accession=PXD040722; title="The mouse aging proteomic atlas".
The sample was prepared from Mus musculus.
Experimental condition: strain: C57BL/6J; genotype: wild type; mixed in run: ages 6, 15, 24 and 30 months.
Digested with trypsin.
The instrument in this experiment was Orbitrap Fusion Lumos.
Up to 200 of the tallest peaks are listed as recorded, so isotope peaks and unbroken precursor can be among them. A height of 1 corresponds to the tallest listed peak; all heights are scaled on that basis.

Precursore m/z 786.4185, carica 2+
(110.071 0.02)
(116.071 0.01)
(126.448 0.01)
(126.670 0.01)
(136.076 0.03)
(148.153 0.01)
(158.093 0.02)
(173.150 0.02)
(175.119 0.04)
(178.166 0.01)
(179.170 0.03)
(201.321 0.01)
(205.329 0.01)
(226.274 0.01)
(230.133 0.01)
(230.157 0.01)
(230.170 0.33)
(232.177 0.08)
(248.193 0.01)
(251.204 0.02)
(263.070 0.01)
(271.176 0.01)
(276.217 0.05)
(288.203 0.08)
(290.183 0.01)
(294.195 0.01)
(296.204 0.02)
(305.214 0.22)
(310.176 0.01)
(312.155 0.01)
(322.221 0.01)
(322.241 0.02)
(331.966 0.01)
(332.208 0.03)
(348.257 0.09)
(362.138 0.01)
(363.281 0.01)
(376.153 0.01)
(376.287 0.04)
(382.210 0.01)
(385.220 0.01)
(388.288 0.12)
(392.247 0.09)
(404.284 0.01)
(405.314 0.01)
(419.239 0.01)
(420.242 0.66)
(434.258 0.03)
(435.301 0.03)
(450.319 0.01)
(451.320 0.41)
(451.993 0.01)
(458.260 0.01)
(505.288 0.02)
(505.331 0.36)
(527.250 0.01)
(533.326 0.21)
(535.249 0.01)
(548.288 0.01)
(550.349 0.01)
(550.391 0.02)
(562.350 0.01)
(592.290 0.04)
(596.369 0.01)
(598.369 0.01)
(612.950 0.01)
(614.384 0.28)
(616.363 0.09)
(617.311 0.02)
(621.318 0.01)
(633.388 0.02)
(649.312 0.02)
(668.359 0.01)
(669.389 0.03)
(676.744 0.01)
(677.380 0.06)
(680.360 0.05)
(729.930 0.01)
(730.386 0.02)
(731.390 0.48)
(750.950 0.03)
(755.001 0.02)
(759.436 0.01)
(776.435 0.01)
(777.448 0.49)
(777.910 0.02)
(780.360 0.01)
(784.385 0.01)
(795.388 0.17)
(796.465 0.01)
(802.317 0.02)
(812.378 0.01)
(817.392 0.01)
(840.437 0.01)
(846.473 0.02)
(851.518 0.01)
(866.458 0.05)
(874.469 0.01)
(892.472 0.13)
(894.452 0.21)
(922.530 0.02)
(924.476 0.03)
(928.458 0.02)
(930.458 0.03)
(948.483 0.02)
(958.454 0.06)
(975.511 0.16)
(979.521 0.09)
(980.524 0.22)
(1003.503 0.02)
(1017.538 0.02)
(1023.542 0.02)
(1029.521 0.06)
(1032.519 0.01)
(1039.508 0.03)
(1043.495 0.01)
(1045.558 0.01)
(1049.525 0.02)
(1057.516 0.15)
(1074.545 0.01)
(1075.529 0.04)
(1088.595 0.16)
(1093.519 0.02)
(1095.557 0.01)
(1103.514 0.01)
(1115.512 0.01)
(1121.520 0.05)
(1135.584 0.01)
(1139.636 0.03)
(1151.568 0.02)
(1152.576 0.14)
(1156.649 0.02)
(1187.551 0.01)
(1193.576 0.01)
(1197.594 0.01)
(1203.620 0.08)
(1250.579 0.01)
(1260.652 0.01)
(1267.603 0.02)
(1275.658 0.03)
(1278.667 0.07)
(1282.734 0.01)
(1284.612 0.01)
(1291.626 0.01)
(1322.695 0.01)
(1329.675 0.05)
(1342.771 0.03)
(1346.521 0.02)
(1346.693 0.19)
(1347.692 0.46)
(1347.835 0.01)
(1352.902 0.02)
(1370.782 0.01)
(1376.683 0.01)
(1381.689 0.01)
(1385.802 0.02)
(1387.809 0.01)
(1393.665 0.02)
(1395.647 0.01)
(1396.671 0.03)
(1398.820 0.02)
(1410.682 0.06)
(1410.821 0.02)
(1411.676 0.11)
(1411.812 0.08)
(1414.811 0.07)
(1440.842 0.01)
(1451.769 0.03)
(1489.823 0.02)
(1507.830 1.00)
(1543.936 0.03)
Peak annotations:
- 451.320: y1+
- 614.384: y2+
- 777.448: y3+
- 892.472: y4+
- 1039.508: y5+
- 420.242: b1+
- 533.326: b2+
- 680.360: b3+
- 795.388: b4+
- 958.454: b5+
- 1121.520: b6+
- 596.369: y2-H2O+
- 759.436: y3-H2O+
- 874.469: y4-H2O+
- 975.511: y5-CH4SO+
- 1088.595: y6-CH4SO+
- 616.363: b3-CH4SO+
- 731.390: b4-CH4SO+
- 894.452: b5-CH4SO+
- 1057.516: b6-CH4SO+
- 1103.514: b6-H2O+
- 392.247: a1+
- 505.331: a2+
- 930.458: a5+
- 1093.519: a6+
- 777.910: p-NH3++
- 376.153: internal IM[Oxidation]D
- 136.076: imm(Y)
- 305.214: cleaved tag
Peptide candidates:
- [TMTpro]-DIM[Oxidation]DYYK[TMTpro] (99%)
Mods: a TMTpro tag on the N-terminus, oxidation on M3 and a TMTpro tag on K7
Chemical formula: C59[13C]14H112N10[15N]4O21S
Theoretical neutral mass: 1570.8198 Da
Error: +1.7 ppm
Intensity explained: 46%
Bond coverage: 6 of 6
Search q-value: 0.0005
From protein: Zinc-alpha-2-glycoprotein (Azgp1, Q64726)
Location: 98-104
Taxon: Mus musculus
Residues whose order the peaks leave open: none